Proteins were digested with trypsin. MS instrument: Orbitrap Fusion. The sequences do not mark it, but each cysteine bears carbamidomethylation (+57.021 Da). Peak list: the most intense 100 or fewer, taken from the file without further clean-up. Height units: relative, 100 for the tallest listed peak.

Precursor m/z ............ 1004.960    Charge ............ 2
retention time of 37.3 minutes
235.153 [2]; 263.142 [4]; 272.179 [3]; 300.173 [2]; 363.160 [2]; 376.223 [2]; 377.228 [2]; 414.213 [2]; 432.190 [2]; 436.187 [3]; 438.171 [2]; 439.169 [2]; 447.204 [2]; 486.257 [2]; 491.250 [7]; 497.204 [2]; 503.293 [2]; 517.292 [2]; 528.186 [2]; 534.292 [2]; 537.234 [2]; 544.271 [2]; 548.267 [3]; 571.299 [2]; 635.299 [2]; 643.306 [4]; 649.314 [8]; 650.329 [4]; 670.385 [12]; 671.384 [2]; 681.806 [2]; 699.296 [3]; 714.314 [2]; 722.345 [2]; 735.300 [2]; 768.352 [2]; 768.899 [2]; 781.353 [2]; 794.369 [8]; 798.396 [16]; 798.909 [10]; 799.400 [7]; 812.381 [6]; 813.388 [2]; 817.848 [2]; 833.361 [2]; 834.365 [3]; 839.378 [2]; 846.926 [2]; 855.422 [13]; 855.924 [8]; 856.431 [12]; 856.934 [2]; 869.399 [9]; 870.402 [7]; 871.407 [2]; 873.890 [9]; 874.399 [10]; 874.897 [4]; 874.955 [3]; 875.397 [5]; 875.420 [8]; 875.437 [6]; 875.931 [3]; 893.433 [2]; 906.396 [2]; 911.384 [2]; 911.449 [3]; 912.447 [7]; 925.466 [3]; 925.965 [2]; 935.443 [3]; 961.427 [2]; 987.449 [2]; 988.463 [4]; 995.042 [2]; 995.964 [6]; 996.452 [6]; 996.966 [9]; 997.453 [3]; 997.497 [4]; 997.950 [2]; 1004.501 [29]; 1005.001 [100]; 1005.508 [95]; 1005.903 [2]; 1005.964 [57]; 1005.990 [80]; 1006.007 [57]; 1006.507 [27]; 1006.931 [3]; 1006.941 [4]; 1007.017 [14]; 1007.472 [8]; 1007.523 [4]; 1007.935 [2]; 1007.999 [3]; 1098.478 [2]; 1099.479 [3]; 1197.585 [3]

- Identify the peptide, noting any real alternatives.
  YVIDGTYVNDPEADFYK
Reliability: 0.99
Also possible: nothing close

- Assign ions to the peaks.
  643.306 y5, 869.399 y7 +PE, 1098.478 y9 +ND, 873.890 y15++, 263.142 b2 +YV, 376.223 b3 +I, 491.250 b4 +D, 548.267 b5 +G, 649.314 b6 +T, 812.381 b7 +Y, 911.449 b8 +V, 794.369 b7-H2O, 893.433 b8-H2O, 1007.472 b9-H2O, 995.964 parent-H2O++, 996.452 parent-NH3++, 497.204 int(ADFY), 813.388 b7 iso1, 870.402 y7 iso1, 871.407 y7 iso2, 874.399 y15++ iso1, 874.897 y15++ iso2, 875.397 y15++ iso3

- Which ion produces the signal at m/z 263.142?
  The ion b2 accounts for m/z 263.142: the first 2 residues (YV), charge 1+.

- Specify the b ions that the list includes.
  b2, b3, b4, b5, b6, b7 and b8.